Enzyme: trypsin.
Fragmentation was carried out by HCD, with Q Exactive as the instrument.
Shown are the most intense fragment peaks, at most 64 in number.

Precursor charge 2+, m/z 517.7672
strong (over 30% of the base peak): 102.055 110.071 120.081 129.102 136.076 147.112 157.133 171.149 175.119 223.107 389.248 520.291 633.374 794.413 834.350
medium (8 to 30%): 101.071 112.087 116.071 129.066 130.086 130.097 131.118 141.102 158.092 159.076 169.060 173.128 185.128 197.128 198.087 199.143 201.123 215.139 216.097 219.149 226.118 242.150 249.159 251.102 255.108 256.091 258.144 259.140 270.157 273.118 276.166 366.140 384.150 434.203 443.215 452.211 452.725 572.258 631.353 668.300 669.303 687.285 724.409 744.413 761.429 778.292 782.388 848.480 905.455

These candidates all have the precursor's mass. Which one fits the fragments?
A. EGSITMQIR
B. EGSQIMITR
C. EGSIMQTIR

B: EGSQIMITR. Number of matched b and y ions: 3 for A, 6 for B and 4 for C.

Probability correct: 0.99
Identified fragments:
- 101.071: imm. Q
- 102.055: a1
- 112.087: imm. R-17
- 158.092: y1-17
- 159.076: a2
- 169.060: b2-18
- 175.119: y1
- 255.108: internal GSQ-18
- 256.091: b3-18
- 259.140: y2-17
- 273.118: internal GSQ
- 276.166: y2
- 384.150: b4-18
- 389.248: y3
- 520.291: y4
- 633.374: y5
- 744.413: y6-17
- 761.429: y6